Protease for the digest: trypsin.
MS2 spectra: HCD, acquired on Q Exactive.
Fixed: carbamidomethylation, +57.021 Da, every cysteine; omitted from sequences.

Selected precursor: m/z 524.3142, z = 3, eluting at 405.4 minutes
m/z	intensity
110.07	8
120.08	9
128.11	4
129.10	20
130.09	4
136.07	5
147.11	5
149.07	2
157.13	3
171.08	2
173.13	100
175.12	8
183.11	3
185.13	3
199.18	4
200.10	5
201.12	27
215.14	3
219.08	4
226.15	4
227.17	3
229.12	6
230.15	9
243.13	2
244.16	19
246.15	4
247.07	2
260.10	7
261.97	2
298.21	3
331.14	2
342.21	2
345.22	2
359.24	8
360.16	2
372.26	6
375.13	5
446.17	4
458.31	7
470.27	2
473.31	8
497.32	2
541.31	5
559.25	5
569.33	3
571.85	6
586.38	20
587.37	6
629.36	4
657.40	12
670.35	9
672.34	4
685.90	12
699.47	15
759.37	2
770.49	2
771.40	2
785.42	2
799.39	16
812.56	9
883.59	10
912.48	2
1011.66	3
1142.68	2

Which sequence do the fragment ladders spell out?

At charge 3+, a precursor m/z of 524.3142 gives a neutral mass of 1569.921 Da.

y-ion series, C-terminus onward, starting at 19.018 (water plus a proton):
y1 147.11: +128.09 = K
y2 244.16: +97.05 = P
y3 372.26: +128.10 = K
y4 473.31: +101.05 = T
y6 699.47: +226.16 = a gap consistent with L/I + L/I
y7 812.56: +113.09 = L/I
y8 883.59: +71.03 = A
y9 1011.66: +128.07 = Q
y10 1142.68: +131.02 = M
Remainder from the last y ion to MH+: 428.25 = unidentified residues

From the N-terminus, the b series, with one proton (1.007) as its origin:
b2 201.12: +200.11 = a gap consistent with L/I + S, or T + V
b? 759.37: +558.25 = unidentified residues

Between the cleavages of b 201.12 and y 1142.68, by the precursor mass: 228.14 = unidentified residues

Combined: [gap 200.11][gap 228.14]MQAL[gap 226.16]TKPK. These steps give only the mass of each gap. Each L may be isoleucine.

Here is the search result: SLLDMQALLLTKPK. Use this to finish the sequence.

200.11: SL, 200.116 by calculation
228.14: LD, 228.111 by calculation
226.16: LL, 226.168 by calculation
The whole peptide comes to 1569.916 Da, against 1569.921 measured.

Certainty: very strong
Labelled peaks:
129.10 y1-H2O
130.09 y1-NH3
147.11 y1
157.13 internal AL-CO
173.13 a2
183.11 b2-H2O
185.13 internal AL
199.18 internal LL-CO
200.10 internal QA
201.12 b2
215.14 internal LT
219.08 internal DM-CO
226.15 y2-H2O
227.17 internal LL
229.12 internal LD
230.15 internal TK
244.16 y2
247.07 internal DM
260.10 internal MQ
298.21 internal ALL
331.14 internal MQA
360.16 internal LDM
372.26 y3
375.13 internal DMQ
446.17 internal DMQA
473.31 y4
497.32 y9-H2O²⁺
571.85 y10²⁺
629.36 y11²⁺
685.90 y12²⁺
699.47 y6
759.37 b7
812.56 y7
883.59 y8
1011.66 y9
1142.68 y10